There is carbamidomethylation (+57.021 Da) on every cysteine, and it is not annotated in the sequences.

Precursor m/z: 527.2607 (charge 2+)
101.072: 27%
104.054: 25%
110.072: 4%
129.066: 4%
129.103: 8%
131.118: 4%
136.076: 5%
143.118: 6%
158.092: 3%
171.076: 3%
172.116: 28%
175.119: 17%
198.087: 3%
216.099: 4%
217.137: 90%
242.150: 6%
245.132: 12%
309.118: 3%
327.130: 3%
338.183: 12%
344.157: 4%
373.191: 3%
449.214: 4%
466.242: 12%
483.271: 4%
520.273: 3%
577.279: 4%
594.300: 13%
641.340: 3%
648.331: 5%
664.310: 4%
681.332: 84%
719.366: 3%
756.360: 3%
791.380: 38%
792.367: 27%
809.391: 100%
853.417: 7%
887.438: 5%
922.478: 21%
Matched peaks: 175.119 y_1 +R; 338.183 y_2 +Y; 466.242 y_3 +Q; 594.300 y_4 +Q; 681.332 y_5 +S; 809.391 y_6 +Q; 922.478 y_7 +L; 245.132 b_2 +ML; 373.191 b_3 +Q; 158.092 y_1-NH3; 449.214 y_3-NH3; 577.279 y_4-NH3; 664.310 y_5-NH3; 791.380 y_6-H2O; 792.367 y_6-NH3; 217.137 a_2; 198.087 int(QS-H2O); 216.099 int(QS); 242.150 int(LQ); 344.157 int(QSQ); 101.072 immonium Q; 104.054 immonium M; 136.076 immonium Y
Peptide: MLQSQQYR
Confidence: near certain, 99%
Other contenders: none in contention
Modifications: none
Molecular formula: C44H72N14O14S
Calculated mass: 1052.5073 Da
Explained intensity: 84%
Bond coverage: 7 of 7
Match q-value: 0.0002
Observed mass: 1052.507 Da
Order not fixed by the main ion series: none

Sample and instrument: Species of origin: Trypanosoma brucei. Sample conditions: material: cells; time: bloodstream form. Protein cleavage by trypsin. The instrument was Q Exactive. Fragment peaks have been charge-reduced to 1+ wherever their charge could be determined.